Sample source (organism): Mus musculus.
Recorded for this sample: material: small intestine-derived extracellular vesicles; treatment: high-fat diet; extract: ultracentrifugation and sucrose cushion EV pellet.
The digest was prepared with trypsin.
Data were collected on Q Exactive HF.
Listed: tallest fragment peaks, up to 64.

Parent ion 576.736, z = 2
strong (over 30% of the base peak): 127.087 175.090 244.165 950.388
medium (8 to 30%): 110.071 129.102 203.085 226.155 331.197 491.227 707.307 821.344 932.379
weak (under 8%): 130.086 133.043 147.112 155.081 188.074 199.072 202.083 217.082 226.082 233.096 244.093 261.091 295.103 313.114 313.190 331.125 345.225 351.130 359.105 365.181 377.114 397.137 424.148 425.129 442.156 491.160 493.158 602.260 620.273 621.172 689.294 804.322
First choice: AMENSEC(+57.02)SPK
Confidence in the match: confident
Mods: carbamidomethylation on C7 | Formula: C44H73N13O19S2 | Source protein: Colipase (Clps, Q9CQC2) | Residues: 61-70 | Taxon: Mus musculus | Precursor neutral mass: 1151.457 Da
Fragment matches: y1-H2O 129.102, y1-NH3 130.086, C(cam) immonium 133.043, y1 147.112, a2 175.090, SE-H2O internal 199.072, NS internal 202.083, b2 203.085, SE internal 217.082, EN-H2O internal 226.082, y2-H2O 226.155, ME-CO internal 233.096, EN internal 244.093, y2 244.165, ME internal 261.091, ENS-H2O internal 313.114, y3-H2O 313.190, ENS internal 331.125, y3 331.197, SEC(+57.02) internal 377.114, y4 491.227, y5-H2O 602.260, y5 620.273, y6-H2O 689.294, y6 707.307, y7-NH3 804.322, y7 821.344, y8-H2O 932.379, y8 950.388